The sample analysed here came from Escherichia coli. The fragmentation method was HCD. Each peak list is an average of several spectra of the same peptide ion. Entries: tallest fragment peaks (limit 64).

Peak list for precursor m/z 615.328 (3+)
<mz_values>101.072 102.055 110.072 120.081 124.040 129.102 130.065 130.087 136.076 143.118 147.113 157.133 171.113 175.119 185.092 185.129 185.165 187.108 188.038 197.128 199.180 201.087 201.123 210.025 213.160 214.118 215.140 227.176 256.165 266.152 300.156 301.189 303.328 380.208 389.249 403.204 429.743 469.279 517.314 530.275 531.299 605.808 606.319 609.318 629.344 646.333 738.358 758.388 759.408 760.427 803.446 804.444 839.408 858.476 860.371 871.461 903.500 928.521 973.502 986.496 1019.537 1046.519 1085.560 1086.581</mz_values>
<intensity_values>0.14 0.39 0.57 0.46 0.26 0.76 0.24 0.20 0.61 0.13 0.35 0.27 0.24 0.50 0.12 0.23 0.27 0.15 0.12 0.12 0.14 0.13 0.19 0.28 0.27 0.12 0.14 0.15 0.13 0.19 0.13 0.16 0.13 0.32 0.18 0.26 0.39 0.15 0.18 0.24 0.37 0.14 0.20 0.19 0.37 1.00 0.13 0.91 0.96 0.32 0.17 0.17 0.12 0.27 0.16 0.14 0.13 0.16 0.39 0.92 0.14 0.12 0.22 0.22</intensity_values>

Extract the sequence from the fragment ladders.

From precursor m/z 615.328 and charge 3+, the neutral mass comes to 1842.962 Da.

y ladder as read from the C-terminus, with water plus a proton (19.018) as the base:
y1 175.119: +156.101 = R
y3 403.204: +228.085 = a gap, perhaps M + P, or N + N
y4 531.299: +128.095 = K
y5 646.333: +115.034 = D
y6 759.408: +113.075 = L/I
y7 858.476: +99.068 = V
y8 973.502: +115.026 = D
y9 1086.581: +113.079 = L/I
Gap from the last y ion to MH+: 757.39 = residues left unassigned

We read the b series from the N-terminus, starting from a proton (1.007):
b(n) 530.275: +529.268 = residues left unassigned
b(n) 629.344: +99.069 = V
b(n) 758.388: +129.044 = E
b(n) 871.461: +113.073 = L/I
b(n) 986.496: +115.035 = D
b(n) 1085.560: +99.064 = V

That gives [529.268]VELDVLDK[228.085]R; these steps do not settle the rest. L stands for leucine or isoleucine, which have the same mass.

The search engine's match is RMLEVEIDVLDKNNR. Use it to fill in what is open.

529.268 = RMLE (calculated 529.268)
228.085 = NN (calculated 228.086)
Calculated mass 1842.962 Da; observed 1842.962 Da.

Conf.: 0.99
Ion assignments: 175.119 -> y1 | 403.204 -> y3 | 531.299 -> y4 | 266.152 -> y4++ | 646.333 -> y5 | 759.408 -> y6 | 380.208 -> y6++ | 858.476 -> y7 | 429.743 -> y7++ | 973.502 -> y8 | 1086.581 -> y9 | 201.123 -> b3++ | 530.275 -> b4 | 629.344 -> b5 | 758.388 -> b6 | 871.461 -> b7 | 986.496 -> b8 | 1085.560 -> b9 | 609.318 -> precursor-H2O+++ | 185.165 -> int. VL-CO | 213.160 -> int. VL | 102.055 -> Imm-E